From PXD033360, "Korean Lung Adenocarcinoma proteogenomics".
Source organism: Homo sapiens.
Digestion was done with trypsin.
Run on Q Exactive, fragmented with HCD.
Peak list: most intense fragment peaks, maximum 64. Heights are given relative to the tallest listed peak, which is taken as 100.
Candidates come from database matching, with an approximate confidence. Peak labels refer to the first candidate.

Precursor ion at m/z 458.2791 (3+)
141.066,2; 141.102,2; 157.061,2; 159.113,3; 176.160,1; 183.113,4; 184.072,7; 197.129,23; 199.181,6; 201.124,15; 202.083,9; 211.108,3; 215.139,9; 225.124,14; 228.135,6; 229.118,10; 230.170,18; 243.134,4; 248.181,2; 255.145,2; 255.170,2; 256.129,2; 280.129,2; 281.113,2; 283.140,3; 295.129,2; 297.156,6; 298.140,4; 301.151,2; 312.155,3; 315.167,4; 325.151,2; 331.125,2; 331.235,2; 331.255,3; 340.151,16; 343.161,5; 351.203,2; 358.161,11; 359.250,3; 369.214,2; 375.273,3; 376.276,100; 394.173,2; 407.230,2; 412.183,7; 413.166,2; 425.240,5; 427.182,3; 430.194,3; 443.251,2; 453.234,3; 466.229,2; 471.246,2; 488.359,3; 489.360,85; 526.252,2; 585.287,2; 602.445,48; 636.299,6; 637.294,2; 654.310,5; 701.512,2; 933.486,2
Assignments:
y1+: 376.276
y2+: 489.360
y3+: 602.445
y4+: 701.512
b2+: 243.134
b3+: 358.161
b4+: 471.246
b5+: 585.287
y1-NH3+: 359.250
b2-H2O+: 225.124
b3-H2O+: 340.151
b4-H2O+: 453.234
b6-H2O+: 654.310
a2+: 215.139
a4+: 443.251
internal NS-H2O: 184.072
internal LD-CO: 201.124
internal NS: 202.083
internal LN: 228.135
internal LD: 229.118
internal NSV-H2O: 283.140
internal LNS-H2O: 297.156
internal NSV: 301.151
internal LNS: 315.167
internal DLN: 343.161
internal DLNS: 430.194
intact tag: 230.170
Likeliest peptide: ELDLNSVLLK(tmt) (confidence 99%)
Mods: a TMT 6/10/11-plex tag on K10
Chemical formula: C59[13C]4H110N13[15N]O19
Monoisotopic mass: 1371.8176 Da
Intensity explained: 77%
Backbone bonds with an ion: 8 of 9
Source protein: Ribonuclease T2 (RNASET2, O00584)
Protein's organism: Homo sapiens
Residues whose order the peaks leave open: E1-L2